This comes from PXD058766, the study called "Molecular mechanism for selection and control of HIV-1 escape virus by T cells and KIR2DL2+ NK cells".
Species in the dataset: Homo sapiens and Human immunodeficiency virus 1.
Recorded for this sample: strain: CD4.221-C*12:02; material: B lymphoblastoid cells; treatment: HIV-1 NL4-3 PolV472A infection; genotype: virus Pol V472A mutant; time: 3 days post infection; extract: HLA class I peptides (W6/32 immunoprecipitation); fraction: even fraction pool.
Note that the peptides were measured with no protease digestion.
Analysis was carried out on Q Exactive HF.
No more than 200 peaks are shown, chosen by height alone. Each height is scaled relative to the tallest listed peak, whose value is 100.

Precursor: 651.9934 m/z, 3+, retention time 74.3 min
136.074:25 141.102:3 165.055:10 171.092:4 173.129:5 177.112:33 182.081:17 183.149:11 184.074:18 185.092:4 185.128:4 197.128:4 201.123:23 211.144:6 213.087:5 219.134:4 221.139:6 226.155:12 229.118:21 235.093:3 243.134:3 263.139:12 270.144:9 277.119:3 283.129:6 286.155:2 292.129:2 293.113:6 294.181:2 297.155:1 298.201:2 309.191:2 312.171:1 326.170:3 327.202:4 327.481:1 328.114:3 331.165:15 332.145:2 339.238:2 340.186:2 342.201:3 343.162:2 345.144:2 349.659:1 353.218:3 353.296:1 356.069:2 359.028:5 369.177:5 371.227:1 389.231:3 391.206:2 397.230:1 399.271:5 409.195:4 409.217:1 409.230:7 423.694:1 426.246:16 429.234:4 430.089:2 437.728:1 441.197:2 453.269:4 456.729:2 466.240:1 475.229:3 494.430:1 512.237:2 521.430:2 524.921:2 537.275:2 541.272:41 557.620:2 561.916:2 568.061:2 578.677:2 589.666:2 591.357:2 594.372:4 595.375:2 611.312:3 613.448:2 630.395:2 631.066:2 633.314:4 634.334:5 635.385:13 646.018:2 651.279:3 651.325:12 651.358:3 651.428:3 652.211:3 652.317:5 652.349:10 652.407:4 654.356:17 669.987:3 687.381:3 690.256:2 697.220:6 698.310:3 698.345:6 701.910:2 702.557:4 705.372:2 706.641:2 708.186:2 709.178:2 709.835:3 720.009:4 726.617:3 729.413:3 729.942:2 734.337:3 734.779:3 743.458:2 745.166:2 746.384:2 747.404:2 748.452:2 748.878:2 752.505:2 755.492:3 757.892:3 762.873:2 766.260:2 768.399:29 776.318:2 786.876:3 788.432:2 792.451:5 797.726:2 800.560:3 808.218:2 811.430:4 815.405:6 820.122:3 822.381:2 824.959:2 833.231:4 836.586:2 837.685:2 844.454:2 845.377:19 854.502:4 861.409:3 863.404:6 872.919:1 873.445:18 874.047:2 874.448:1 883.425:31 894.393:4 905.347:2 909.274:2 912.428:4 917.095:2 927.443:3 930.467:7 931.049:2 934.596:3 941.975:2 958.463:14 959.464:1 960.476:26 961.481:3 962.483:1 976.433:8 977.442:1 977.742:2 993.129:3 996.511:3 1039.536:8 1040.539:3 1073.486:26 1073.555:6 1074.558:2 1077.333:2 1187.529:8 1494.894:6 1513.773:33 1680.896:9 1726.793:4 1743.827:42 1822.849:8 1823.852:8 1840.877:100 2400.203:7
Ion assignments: 270.144 y(3) +PPG, 426.246 y(4) +R, 541.272 y(5) +D, 654.356 y(6) +L, 768.399 y(7) +N, 883.425 y(8) +D, 996.511 y(9) +I, 1513.773 y(13), 1743.827 y(15) +DD, 1840.877 y(16) +P, 211.144 b(2) +LP, 326.170 b(3) +D, 441.197 b(4) +D, 958.463 b(8), 409.217 y(4)-17, 748.878 y(13)-17^2+, 1726.793 y(15)-17, 863.404 y(15)-18^2+, 912.428 y(16)-17^2+, 698.345 b(12)-18^2+, 183.149 a(2), 930.467 a(8), 185.092 int(PD-28), 201.123 int(ID-28), 213.087 int(PD), 229.118 int(ID), 328.114 int(PDD), 343.162 int(IDN), 466.240 int(DRPP), 698.310 int(PDDVRD), 959.464 b(8) 13C
Peptide candidates: {"LPDDVRDFIDNLDRPPG": "99%"}
Molecular formula: C85H132N24O29
Precursor mass error: -0.4 ppm
Share of listed intensity explained: 39%
Backbone bonds with an ion: 11 of 16
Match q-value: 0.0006
Taxon: Homo sapiens
Stretches of unproven order: V5-F8, P15-G17